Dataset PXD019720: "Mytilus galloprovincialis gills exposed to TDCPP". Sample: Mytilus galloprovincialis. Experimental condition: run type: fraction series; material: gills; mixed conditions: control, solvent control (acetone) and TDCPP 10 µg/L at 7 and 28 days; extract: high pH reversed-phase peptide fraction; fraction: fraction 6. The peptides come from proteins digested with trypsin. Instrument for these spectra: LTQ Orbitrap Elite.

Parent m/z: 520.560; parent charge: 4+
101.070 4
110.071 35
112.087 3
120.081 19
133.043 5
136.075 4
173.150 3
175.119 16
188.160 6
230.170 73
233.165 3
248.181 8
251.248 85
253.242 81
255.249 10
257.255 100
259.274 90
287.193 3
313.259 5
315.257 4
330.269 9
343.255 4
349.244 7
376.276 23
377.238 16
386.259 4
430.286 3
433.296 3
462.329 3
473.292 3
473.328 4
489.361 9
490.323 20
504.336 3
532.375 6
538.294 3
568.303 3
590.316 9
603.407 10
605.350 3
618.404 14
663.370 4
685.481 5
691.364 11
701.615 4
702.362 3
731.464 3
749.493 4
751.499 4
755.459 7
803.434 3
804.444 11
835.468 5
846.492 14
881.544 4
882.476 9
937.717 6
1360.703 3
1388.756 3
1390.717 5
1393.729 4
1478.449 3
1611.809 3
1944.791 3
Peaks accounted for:
- tag ion, 230.17
- b2, 490.32
- Imm-F, 120.08
- y1, 175.12
- b1, 377.24
- b5, 846.49
- b3, 603.41
- a1, 349.24
- y2, 532.38
- Imm-Q, 101.07
- a2, 462.33
- b4, 731.46
- Imm-R-NH3, 112.09
Best match: [+229.1629]-FILQDK[+229.1629]DNDK[+229.1629]R - fairly high, 90%
Calculated mass: 2078.2093 Da | Organism: Mytilus galloprovincialis